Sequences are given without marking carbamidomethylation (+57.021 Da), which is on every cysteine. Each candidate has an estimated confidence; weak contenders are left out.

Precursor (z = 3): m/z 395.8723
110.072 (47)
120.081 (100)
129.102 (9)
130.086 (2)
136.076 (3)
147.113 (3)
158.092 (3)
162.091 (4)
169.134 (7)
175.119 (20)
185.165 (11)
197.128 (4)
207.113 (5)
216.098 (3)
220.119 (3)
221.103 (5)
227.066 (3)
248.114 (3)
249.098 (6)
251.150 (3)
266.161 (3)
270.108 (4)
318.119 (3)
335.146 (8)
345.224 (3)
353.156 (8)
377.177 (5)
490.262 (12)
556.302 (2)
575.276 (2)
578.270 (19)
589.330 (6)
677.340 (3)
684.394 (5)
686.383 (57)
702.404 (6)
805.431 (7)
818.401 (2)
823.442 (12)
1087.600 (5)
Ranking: {"FSQHPVLSDR": "very high"}
PTMs: none; Formula: C52H80N16O16; Calculated monoisotopic mass: 1184.5938 Da; Explained intensity: 73%; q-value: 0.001; Order not shown by the fragments: F1-Q3, S8-D9
Fragment assignments:
m/z 175.119: y1
m/z 377.177: y3
m/z 490.262: y4
m/z 589.330: y5
m/z 686.383: y6
m/z 823.442: y7
m/z 158.092: y1-NH3
m/z 805.431: y7-H2O
m/z 207.113: a2
m/z 169.134: int PV-CO
m/z 197.128: int PV
m/z 216.098: int SQ
m/z 335.146: int SQH-H2O
m/z 353.156: int SQH
m/z 110.072: imm. H
m/z 120.081: imm. F

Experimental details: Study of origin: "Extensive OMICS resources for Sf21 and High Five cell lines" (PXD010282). Species in the dataset: Spodoptera frugiperda and Trichoplusia ni. Sample details: strain: Sf21; material: cells; extract: tryptic peptides, high pH reversed-phase prefractionated; method: MaxQuant Andromeda peak list, HCD FTMS. enzyme=trypsin. Fragment m/z values are singly charged equivalents where a charge could be assigned, and as recorded otherwise.